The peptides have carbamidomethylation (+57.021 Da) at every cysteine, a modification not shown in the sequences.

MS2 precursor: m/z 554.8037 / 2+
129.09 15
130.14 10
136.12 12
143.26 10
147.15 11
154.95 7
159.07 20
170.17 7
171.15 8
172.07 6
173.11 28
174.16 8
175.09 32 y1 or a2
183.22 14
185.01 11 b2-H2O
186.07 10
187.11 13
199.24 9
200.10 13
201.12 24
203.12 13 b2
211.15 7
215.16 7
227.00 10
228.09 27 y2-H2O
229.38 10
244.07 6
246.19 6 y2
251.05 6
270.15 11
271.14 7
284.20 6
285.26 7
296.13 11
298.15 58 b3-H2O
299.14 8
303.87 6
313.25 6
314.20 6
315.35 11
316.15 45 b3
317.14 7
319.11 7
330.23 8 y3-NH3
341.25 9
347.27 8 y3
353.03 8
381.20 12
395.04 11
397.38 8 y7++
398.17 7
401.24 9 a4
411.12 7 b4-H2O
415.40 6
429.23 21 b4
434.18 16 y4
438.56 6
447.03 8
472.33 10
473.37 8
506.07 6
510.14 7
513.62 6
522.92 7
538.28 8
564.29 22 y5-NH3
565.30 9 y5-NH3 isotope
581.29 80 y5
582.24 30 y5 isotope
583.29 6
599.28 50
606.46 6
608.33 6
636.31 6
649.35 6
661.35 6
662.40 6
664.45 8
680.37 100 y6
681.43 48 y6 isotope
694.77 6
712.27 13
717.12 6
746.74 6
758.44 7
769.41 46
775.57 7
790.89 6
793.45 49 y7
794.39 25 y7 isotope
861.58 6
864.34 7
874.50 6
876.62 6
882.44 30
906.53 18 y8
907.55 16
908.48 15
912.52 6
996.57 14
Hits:
  DSLLVFSTAR | 99%
Modified residues: none
Molecular formula: C49H81N13O16
Matched intensity: 45%
Measured neutral mass: 1107.593 Da
Order taken from the database: D1-S2, A9-R10

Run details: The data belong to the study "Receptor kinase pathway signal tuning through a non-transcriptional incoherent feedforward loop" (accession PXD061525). Sample source (organism): Arabidopsis thaliana. Sample details: treatment: mock; material: seedlings; time: 2 h treatment; extract: anti-GFP immunoprecipitate, MAKR5 gel band 60-100 kDa. Digestion of the proteins employed trypsin. Instrument for these spectra: Orbitrap Fusion. Low-resolution MS/MS; allow 0.5 m/z on fragment masses.